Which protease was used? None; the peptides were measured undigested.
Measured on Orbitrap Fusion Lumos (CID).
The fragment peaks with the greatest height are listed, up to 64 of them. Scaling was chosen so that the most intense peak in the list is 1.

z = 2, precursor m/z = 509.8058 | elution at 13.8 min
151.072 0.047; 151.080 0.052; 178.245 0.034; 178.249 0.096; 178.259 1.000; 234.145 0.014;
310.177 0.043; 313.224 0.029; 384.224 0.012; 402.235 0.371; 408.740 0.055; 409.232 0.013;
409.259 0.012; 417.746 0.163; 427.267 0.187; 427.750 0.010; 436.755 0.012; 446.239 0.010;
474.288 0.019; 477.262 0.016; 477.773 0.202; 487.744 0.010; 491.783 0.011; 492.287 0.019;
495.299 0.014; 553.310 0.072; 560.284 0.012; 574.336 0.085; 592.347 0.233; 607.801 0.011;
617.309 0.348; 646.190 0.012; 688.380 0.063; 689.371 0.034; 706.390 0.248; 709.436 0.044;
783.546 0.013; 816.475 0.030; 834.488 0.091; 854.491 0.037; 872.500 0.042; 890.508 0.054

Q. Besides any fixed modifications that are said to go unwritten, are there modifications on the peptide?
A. Nope.

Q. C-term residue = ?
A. K, lysine.

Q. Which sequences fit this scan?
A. ALKNPGKYK
Estimated confidence: very high, 99%

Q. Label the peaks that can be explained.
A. 310.18 y(2); 313.22 b(3); 409.23 y(7)-17^2; 409.26 b(4)-18; 417.75 y(7)^2; 427.27 b(4); 427.75 b(8)-18^2; 436.76 b(8)^2; 446.24 int PGKY; 474.29 y(8)^2; 592.35 y(5); 706.39 y(6); 709.44 b(7); 834.49 y(7); 854.49 b(8)-18; 872.50 b(8)

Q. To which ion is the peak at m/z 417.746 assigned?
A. That's y(7)^2 at m/z 417.746, in other words the last 7 residues (KNPGKYK), charge 2+.

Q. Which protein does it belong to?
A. S-formylglutathione hydrolase (ESD, P10768), residues 159 to 167.

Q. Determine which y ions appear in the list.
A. y2, y5, y6, y7 and y8.